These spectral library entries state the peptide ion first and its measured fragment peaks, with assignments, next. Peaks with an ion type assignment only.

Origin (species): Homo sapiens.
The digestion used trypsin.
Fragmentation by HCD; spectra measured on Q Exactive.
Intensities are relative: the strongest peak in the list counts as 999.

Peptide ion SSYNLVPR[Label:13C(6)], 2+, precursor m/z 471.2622
{136.076, 999} (Imm-Y)
{147.077, 219} (a2)
{175.072, 77} (b2)
{181.139, 162} (y1)
{261.165, 130} (y2-NH3)
{278.114, 123} (internal YN)
{278.193, 418} (y2)
{320.126, 88} (b3-H2O)
{377.262, 287} (y3)
{391.198, 44} (internal YNL)
{490.346, 285} (y4)
{587.358, 117} (y5-NH3)
{604.389, 515} (y5)
{767.449, 179} (y6)
Confidence: almost certain

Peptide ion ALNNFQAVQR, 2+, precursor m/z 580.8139
{101.072, 240} (Imm-Q)
{120.081, 147} (Imm-F)
{157.134, 999} (a2)
{175.120, 192} (y1)
{185.129, 369} (b2)
{228.134, 133} (internal LN)
{229.095, 225} (internal NN)
{299.173, 129} (b3)
{303.178, 336} (y2)
{402.247, 191} (y3)
{473.285, 819} (y4)
{584.317, 235} (y5-NH3)
{601.345, 773} (y5)
{748.415, 774} (y6)
{862.446, 367} (y7)
{959.468, 303} (y8-NH3)
{976.495, 654} (y8)
Confidence: almost certain

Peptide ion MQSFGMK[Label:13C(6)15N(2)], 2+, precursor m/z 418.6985
{101.072, 109} (Imm-Q)
{104.054, 999} (Imm-M)
{120.081, 94} (Imm-F)
{137.117, 158} (y1-H2O)
{155.127, 207} (y1)
{243.080, 99} (b2-NH3)
{260.107, 108} (b2)
{286.168, 67} (y2)
{292.129, 178} (internal SFG)
{343.190, 209} (y3)
{490.258, 145} (y4)
{577.291, 493} (y5)
{687.339, 109} (y6-H2O)
{688.323, 349} (y6-NH3)
{705.348, 198} (y6)
Confidence: almost certain